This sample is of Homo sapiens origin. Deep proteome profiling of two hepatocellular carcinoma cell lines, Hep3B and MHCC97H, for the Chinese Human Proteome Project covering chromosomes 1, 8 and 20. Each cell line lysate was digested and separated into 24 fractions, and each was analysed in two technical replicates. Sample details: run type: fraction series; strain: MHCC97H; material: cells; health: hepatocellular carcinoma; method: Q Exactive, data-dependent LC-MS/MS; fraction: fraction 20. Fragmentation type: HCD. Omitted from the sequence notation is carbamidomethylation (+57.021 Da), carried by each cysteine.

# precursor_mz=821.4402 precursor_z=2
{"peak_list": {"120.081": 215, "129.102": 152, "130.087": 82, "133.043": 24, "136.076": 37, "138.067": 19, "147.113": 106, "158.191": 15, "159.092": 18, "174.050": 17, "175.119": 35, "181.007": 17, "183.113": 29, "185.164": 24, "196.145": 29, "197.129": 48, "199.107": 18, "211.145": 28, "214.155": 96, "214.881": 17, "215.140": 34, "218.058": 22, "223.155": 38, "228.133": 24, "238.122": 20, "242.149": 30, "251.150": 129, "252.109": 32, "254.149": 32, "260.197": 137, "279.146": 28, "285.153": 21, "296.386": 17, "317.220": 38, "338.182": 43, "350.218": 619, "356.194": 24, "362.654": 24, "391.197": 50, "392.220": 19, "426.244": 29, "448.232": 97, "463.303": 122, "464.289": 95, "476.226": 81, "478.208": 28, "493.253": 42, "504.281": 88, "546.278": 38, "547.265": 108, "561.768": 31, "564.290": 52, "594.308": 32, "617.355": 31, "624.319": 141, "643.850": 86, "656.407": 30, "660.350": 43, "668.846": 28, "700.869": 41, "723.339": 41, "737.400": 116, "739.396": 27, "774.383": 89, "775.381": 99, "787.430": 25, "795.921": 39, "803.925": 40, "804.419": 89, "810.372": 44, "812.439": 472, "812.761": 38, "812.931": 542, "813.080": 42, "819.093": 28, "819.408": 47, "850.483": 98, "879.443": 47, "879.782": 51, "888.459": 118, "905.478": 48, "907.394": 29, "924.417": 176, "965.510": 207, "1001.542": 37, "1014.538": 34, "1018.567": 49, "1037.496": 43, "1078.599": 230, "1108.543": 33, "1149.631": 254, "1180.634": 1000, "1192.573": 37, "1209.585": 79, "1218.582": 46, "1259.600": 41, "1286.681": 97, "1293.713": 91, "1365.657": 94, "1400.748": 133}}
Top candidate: QINHAIDIICGFLK [99%]
Modified residues: only the fixed ones | Molecular formula: C74H120N20O20S | Cleavages seen: 11 of 13 | From protein: 2'-5'-oligoadenylate synthase 1 (OAS1, P00973) | Location: 29-42 | Organism: Homo sapiens | Order not fixed by the main ion series: Q1-I2, G11-F12
Annotation: precursor-NH3 2+ (812.93), precursor-H2O 2+ (812.44), y10 (1149.63), y9 (1078.60), immonium F (120.08), y8 (965.51), y1-H2O (129.10), y5 (624.32), y2 (260.20), y12 (1400.75), b8-NH3 (888.46), y6 (737.40), b5-NH3 (547.27), y1 (147.11), b7-NH3 (775.38), y7 (850.48), y11 (1286.68), a2 (214.16), y4 (464.29), b12-NH3 (1365.66), b7-H2O (774.38), y11 2+ (643.85), y1-NH3 (130.09), b4-NH3 (476.23), b5 (564.29), b9 (1018.57), b8 (905.48), b11-NH3 (1218.58), b6-NH3 (660.35), b3-H2O (338.18), b4 (493.25), y12 2+ (700.87), b5-H2O (546.28), b9-NH3 (1001.54), internal NH (252.11), b2 (242.15), internal ICGF (478.21), b13-H2O 2+ (739.40), b3 (356.19), immonium C(cam) (133.04), internal IN (228.13), internal CG (218.06)